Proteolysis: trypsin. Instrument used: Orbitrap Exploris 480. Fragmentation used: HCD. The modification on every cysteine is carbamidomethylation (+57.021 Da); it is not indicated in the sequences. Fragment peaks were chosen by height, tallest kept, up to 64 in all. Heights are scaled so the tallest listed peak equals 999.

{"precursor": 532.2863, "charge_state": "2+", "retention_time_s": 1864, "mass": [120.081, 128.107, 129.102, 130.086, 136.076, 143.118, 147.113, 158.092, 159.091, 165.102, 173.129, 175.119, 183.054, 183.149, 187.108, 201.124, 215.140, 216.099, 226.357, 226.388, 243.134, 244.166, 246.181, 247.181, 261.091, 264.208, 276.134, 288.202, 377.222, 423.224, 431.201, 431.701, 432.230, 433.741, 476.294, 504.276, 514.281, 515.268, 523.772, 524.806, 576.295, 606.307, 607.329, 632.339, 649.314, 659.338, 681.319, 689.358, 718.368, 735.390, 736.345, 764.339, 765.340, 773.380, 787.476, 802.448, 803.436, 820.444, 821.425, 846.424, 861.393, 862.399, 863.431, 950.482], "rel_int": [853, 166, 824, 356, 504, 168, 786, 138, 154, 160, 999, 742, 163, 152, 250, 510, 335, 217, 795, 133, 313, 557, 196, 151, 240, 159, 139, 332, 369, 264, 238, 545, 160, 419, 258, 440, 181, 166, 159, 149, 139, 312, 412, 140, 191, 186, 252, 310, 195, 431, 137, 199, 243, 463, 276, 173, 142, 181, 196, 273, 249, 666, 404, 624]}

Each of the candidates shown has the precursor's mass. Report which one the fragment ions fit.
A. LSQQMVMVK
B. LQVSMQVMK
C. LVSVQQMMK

Which one? A, LSQQMVMVK.

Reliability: 0.99
What each peak is: [(129.102, "y(1)-H2O"), (130.086, "y(1)-NH3"), (147.113, "y(1)"), (173.129, "a(2)"), (201.124, "b(2)"), (246.181, "y(2)"), (377.222, "y(3)"), (432.230, "y(7)²⁺"), (476.294, "y(4)"), (523.772, "prec-NH3²⁺"), (607.329, "y(5)"), (718.368, "y(6)-NH3"), (735.390, "y(6)"), (846.424, "y(7)-NH3"), (950.482, "y(8)")]